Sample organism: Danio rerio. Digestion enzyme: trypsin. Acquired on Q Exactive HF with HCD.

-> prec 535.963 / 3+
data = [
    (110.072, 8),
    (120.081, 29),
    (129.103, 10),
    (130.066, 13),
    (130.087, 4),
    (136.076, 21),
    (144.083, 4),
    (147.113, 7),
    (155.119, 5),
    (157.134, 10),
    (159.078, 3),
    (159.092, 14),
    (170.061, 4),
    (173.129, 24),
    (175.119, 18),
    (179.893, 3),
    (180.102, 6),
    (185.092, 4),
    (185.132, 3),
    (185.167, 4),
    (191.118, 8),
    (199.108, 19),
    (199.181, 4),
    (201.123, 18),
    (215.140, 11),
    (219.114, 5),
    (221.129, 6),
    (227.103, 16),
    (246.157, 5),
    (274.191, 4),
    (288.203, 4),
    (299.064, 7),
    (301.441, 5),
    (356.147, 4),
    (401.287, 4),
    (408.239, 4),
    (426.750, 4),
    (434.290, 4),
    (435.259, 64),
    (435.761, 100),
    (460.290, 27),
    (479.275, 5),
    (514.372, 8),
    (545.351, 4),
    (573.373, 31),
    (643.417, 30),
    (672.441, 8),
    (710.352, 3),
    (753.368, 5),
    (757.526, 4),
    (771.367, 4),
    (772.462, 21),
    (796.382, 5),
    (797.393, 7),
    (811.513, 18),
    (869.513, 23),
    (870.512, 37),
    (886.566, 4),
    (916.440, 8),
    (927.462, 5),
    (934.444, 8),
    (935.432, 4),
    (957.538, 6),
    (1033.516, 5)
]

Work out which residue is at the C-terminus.
Arginine (R).

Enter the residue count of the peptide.
A total of 14 residues.

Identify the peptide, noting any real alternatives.
ITHQGFSYVLSVVR
Probability correct: 0.99
Other candidates: none

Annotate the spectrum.
| m/z | ion |
|---|---|
| 110.072 | immonium H |
| 120.081 | immonium F |
| 136.076 | immonium Y |
| 175.119 | y1 |
| 215.140 | b2 |
| 274.191 | y2 |
| 460.290 | y4 |
| 573.373 | y5 |
| 672.441 | y6 |
| 753.368 | b7-18 |
| 771.367 | b7 |
| 916.440 | b8-18 |
| 934.444 | b8 |
| 1033.516 | b9 |
Likely interfering peptide: LSPEELLLR [z=2] - b2 201.123, y2 288.203, y3 401.287, y4 514.372, y5 643.417, y6 772.462, y7 869.513